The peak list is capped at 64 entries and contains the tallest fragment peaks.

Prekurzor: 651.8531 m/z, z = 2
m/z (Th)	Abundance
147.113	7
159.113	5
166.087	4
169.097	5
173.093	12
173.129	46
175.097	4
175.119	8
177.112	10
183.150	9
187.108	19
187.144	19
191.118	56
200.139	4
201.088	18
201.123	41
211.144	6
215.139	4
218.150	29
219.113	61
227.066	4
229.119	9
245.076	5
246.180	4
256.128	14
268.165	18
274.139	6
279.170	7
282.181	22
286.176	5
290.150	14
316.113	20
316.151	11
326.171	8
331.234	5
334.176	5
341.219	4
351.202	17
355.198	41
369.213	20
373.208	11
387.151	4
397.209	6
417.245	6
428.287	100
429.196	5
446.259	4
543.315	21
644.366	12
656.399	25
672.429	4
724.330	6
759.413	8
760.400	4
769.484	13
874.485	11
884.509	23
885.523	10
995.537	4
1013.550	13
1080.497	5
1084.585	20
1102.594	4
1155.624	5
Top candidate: FAAEDIIDPIAK
Est. probability: 99%
Modifications: none
Chemical formula: C60H95N13O19
Calculated monoisotopic mass: 1301.6867 Da
Matched intensity: 61%
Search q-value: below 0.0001
Source protein: Histone-lysine N-methyltransferase 2D (KMT2D, O14686)
Position in protein: 3415-3426
Precursor neutral mass: 1301.692 Da
Labelled peaks: y1 = 147.113 | int AE-28 = 173.093 | int PI-28 = 183.150 | a2 = 191.118 | y2-18 = 200.139 | int AE = 201.088 | y2-17 = 201.123 | int PI = 211.144 | y2 = 218.150 | b2 = 219.113 | int ED-18 = 227.066 | int DI = 229.119 | int ED = 245.076 | int PIA = 282.181 | b3 = 290.150 | int AED = 316.113 | int IDP = 326.171 | y3 = 331.234 | int AAED = 387.151 | int DPIA = 397.209 | y4 = 428.287 | int AEDI = 429.196 | y5 = 543.315 | y6 = 656.399 | y7 = 769.484 | y8 = 884.509 | y9-18 = 995.537 | y9 = 1013.550 | y10 = 1084.585 | y11 = 1155.624

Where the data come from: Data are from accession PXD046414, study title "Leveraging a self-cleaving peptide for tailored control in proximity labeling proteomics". organism=Homo sapiens. Conditions of this sample: material: cells; extract: streptavidin pull-down of biotinylated proteins. Proteins were subjected to digestion with trypsin. MS/MS acquired on Q Exactive HF. Charge deconvolution was applied to those fragments whose charge was readable.